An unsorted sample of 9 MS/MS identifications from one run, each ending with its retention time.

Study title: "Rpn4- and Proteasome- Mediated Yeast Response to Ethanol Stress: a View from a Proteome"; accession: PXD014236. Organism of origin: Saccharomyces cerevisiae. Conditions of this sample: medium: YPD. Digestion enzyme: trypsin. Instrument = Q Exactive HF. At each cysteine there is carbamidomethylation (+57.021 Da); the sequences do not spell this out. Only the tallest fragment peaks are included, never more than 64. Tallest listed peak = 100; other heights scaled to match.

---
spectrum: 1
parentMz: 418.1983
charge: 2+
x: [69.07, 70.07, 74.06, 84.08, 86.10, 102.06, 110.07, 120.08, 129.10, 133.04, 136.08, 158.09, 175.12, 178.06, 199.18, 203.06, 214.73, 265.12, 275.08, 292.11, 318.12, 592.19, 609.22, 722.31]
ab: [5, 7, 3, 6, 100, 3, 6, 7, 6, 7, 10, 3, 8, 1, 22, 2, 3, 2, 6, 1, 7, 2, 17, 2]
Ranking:
1) IIGGCCR	secure, 98%
Peak identities:
86.10 imm L/I
199.18 a2
609.22 y5
175.12 y1
133.04 imm C(cam)
318.12 y2-NH3
275.08 int(GGC)
158.09 y1-NH3
722.31 y6
592.19 y5-NH3
Elution time: 23.8 minutes

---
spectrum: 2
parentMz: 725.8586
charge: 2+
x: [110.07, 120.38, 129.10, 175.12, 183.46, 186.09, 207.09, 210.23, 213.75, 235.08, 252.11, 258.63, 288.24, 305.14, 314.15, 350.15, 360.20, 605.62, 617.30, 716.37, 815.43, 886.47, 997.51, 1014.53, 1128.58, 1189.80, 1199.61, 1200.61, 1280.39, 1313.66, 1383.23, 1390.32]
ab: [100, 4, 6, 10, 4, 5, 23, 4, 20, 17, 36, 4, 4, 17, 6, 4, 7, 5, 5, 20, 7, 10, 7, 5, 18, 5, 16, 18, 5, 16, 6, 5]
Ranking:
1) HNANQAVVQEANR	secure, 99%
Peak identities:
110.07 imm H
252.11 b2
716.37 y6
1200.61 y11+i
1128.58 y10
305.14 b3-H2O
235.08 b2-NH3
1199.61 y11
1313.66 y12
175.12 y1
886.47 y8
360.20 y3
997.51 y9-NH3
815.43 y7
314.15 int(ANQ)
1014.53 y9
617.30 y5
186.09 int(NA)
Elution time: 22.2 minutes

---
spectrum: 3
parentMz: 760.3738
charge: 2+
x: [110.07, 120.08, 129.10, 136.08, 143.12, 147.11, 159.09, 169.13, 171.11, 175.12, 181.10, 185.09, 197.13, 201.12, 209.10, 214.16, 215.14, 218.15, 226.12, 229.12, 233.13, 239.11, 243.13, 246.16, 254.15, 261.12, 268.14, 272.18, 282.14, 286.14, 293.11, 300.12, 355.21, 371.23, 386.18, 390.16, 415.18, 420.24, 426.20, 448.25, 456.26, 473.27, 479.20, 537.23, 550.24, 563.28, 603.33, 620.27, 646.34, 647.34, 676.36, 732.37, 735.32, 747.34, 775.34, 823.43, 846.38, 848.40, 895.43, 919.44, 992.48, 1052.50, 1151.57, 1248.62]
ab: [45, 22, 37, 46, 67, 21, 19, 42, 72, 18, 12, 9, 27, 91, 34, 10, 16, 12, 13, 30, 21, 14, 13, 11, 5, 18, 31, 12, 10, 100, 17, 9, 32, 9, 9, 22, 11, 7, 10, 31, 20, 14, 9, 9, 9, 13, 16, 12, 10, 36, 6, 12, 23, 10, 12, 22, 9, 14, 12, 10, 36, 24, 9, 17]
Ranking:
1) GLDIEPYEFTHAK	secure, 98%
Peak identities:
286.14 b3
201.12 y2-NH3
171.11 b2
143.12 a2
136.08 imm Y
110.07 imm H
129.10 y1-H2O
992.48 y8
209.10 int(HA)
355.21 y3
229.12 int(LD)
390.16 int(EPY)
120.08 imm F
233.13 int(PY-CO)
147.11 y1
456.26 y4
261.12 int(PY)
293.11 int(YE)
603.33 y5
215.14 int(IE-CO)
239.11 int(TH)
243.13 int(IE)
895.43 y7
775.34 int(PYEFTH)
732.37 y6
218.15 y2
537.23 int(PYEF)
386.18 int(FTH)
Elution time: 62.8 minutes

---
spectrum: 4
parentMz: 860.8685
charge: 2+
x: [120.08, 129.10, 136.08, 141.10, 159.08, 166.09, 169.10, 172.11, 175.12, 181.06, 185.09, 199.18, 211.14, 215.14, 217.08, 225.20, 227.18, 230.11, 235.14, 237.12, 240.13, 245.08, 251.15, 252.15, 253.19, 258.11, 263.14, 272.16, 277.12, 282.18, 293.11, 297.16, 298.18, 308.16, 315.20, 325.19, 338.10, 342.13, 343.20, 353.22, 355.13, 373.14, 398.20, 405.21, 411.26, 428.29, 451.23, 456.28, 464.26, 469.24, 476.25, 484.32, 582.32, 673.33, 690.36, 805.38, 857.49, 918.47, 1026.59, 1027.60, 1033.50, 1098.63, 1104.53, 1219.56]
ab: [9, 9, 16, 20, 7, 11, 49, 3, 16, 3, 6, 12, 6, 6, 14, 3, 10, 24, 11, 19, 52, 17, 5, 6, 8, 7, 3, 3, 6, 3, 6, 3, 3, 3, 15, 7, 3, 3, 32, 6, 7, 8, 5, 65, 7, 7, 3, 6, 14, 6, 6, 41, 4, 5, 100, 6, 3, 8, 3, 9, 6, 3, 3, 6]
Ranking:
1) DEQEDADIDPEAAFR	secure, 99%
Peak identities:
690.36 y6
245.08 b2
175.12 y1
217.08 a2
464.26 y4
120.08 imm F
918.47 y8
373.14 b3
355.13 b3-H2O
1219.56 y11
805.38 y7
1033.50 y9
673.33 y6-NH3
342.13 int(DPE)
1104.53 y10
Elution time: 72.5 minutes

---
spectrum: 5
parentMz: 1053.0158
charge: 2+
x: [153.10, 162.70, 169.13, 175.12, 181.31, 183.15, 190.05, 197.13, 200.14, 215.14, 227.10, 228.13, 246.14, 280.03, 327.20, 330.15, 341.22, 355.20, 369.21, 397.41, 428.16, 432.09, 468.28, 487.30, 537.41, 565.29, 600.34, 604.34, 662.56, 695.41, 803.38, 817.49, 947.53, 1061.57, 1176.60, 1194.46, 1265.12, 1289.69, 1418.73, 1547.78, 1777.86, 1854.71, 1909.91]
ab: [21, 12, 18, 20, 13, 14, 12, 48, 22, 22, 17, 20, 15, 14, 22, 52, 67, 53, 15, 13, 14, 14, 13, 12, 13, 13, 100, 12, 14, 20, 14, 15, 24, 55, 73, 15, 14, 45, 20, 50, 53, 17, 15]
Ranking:
1) VPMTEEELDNMTLSLINR	secure, 99%
Peak identities:
1176.60 y10
341.22 int(LIN)
1061.57 y9
1777.86 y15
330.15 int(PMT)
1547.78 y13
197.13 b2
1289.69 y11
947.53 y8
1418.73 y12
175.12 y1
169.13 a2
Elution time: 99.9 minutes

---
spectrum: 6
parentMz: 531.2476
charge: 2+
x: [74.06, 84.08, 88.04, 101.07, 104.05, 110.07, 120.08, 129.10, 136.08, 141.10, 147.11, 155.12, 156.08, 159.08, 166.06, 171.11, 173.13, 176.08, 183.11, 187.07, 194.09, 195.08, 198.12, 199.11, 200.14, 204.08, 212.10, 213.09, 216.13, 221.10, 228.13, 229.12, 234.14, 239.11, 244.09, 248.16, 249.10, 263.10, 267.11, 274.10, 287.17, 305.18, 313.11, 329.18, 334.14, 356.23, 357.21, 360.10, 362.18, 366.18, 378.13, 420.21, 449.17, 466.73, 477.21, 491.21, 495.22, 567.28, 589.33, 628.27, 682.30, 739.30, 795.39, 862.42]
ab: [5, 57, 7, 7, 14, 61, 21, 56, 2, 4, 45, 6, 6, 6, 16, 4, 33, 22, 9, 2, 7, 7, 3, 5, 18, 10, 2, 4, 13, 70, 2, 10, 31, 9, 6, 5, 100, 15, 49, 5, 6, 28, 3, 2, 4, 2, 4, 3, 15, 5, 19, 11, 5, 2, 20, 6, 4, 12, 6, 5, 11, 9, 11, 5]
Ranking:
1) EHLDFDASK	secure, 99%
Peak identities:
249.10 b2-H2O
110.07 imm H
84.08 imm K-NH3
129.10 y1-H2O
267.11 b2
147.11 y1
234.14 y2
305.18 y3
120.08 imm F
477.21 b4-H2O
378.13 int(DFD)
263.10 int(DF)
362.18 b3-H2O
216.13 y2-H2O
567.28 y5
420.21 y4
795.39 y7
682.30 y6
229.12 int(LD)
739.30 b6-H2O
239.11 a2
88.04 imm D
287.17 y3-H2O
491.21 int(LDFD)
159.08 int(AS)
274.10 int(DAS)
366.18 int(HLD)
449.17 int(DFDA)
334.14 int(FDA)
495.22 b4
466.73 y8(2+)
187.07 int(DA)
Elution time: 32.6 minutes

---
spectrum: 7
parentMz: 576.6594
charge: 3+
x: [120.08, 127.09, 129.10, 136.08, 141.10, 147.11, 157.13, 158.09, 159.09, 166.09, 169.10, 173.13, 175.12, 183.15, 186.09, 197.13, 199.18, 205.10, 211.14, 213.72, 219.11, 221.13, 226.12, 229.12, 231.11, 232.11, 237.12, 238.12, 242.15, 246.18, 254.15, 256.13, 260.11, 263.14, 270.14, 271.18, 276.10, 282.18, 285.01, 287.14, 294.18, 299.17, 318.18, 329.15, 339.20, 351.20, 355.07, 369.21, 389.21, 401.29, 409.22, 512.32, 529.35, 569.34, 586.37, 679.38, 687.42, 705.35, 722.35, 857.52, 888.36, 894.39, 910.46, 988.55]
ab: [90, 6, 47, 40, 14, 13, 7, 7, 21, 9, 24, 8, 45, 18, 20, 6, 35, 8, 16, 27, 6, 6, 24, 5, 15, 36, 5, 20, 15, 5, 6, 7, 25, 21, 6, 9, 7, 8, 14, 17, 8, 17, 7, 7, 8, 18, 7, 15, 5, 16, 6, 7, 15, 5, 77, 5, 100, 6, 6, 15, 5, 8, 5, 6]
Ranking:
1) LPASLGGTSSGITGQLIR	secure, 99%
Peak identities:
687.42 y6
586.37 y5
175.12 y1
238.12 int(PAS-H2O)
183.15 a2
351.20 b4-H2O
299.17 int(GQL)
287.14 int(TGQ)
211.14 b2
401.29 y3
857.52 y8
369.21 b4
529.35 y4
271.18 y2-NH3
282.18 b3
256.13 int(PAS)
158.09 y1-NH3
512.32 y4-NH3
679.38 b8-H2O
569.34 y5-NH3
910.46 b11-H2O
Elution time: 72.7 minutes

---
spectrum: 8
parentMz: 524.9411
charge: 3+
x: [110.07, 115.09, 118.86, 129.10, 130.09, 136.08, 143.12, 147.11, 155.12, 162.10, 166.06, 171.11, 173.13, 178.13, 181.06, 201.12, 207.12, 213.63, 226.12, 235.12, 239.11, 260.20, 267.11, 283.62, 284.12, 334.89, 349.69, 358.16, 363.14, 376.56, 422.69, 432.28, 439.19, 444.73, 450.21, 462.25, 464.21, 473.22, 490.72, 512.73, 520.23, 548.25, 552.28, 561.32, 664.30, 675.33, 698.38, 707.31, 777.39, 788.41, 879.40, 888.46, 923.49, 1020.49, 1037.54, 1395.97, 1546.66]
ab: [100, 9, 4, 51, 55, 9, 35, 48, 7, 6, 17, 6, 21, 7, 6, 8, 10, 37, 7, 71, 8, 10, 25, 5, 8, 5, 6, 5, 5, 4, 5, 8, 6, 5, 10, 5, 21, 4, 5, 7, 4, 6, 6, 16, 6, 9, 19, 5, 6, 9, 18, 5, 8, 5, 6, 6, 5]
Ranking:
1) LSPHTNPQHETAIK	secure, 99%
Peak identities:
110.07 imm H
130.09 y1-NH3
129.10 y1-H2O
147.11 y1
173.13 a2
698.38 y6
561.32 y5
260.20 y2
450.21 int(PHTN)
923.49 y8
201.12 b2
432.28 y4
664.30 int(PQHETA)
439.19 int(HETA)
1037.54 y9
349.69 y6(2+)
462.25 y8(2+)
Elution time: 23.2 minutes

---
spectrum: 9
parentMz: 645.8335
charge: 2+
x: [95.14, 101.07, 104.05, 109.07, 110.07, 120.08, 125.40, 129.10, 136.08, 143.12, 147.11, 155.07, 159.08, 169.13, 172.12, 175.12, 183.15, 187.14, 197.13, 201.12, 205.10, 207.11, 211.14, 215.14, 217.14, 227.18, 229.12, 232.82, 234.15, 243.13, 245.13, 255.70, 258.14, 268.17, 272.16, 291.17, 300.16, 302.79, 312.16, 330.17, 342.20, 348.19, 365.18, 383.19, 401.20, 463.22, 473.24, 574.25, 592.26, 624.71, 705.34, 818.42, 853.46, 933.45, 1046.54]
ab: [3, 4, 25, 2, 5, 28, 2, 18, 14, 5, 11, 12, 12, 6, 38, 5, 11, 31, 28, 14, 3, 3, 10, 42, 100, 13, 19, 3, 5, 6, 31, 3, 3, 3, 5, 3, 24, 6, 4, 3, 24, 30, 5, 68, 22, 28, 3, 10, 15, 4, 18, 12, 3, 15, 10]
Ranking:
1) MLLDLLEDGGSK	secure, 99%
Peak identities:
217.14 a2
215.14 int(LE-CO)
245.13 b2
348.19 y4
463.22 y5
104.05 imm M
342.20 int(LLD)
401.20 y8-NH3(2+)
229.12 int(LD)
129.10 y1-H2O
705.34 y7
592.26 y6
933.45 y9
201.12 int(LD-CO)
227.18 int(LL)
818.42 y8
147.11 y1
1046.54 y10
574.25 y6-H2O
243.13 int(LE)
234.15 y2
291.17 y3
473.24 b4
Elution time: 88.8 minutes